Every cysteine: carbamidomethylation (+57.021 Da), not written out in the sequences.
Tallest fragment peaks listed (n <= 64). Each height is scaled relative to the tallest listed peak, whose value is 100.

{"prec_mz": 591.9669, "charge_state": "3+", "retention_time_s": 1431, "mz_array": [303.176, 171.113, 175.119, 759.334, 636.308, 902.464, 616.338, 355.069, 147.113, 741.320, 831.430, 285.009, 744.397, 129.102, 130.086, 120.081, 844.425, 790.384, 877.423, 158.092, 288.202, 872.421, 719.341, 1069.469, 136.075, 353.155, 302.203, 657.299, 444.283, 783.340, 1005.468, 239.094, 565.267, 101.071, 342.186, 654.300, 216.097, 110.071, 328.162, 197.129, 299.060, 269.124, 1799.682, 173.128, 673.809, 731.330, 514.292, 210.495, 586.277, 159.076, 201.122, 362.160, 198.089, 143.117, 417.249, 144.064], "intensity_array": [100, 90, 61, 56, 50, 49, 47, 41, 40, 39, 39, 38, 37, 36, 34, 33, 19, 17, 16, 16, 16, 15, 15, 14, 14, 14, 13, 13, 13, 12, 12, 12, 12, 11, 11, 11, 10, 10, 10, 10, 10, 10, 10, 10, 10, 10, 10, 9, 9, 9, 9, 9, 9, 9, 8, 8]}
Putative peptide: RANENSSIASGAAQELR
Confidence in the match: 0.99
Elemental formula: C70H120N26O28 | Monoisotopic mass: 1772.8765 Da | Mass error: +1.3 ppm | Bond coverage: 9 of 16 | Protein's organism: Phaeodactylum tricornutum
Annotated peaks: 101.07 (Q immonium), 158.09 (y1-NH3), 175.12 (y1), 198.09 (int ASG-H2O), 216.10 (int ASG), 288.20 (y2), 328.16 (int GAAQ), 342.19 (b3), 417.25 (y3), 616.34 (y5), 654.30 (b6-H2O), 741.32 (b7-H2O), 744.40 (y7), 759.33 (b7), 831.43 (y8), 844.43 (a8), 872.42 (b8), 902.46 (y9)

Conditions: Sample source (organism): Phaeodactylum tricornutum. Conditions of this sample: strain: Pt1 CCMP2561; material: cells; time: 7 days. Enzymatic digestion was performed using trypsin. Spectra from Q Exactive HF, fragmentation method HCD.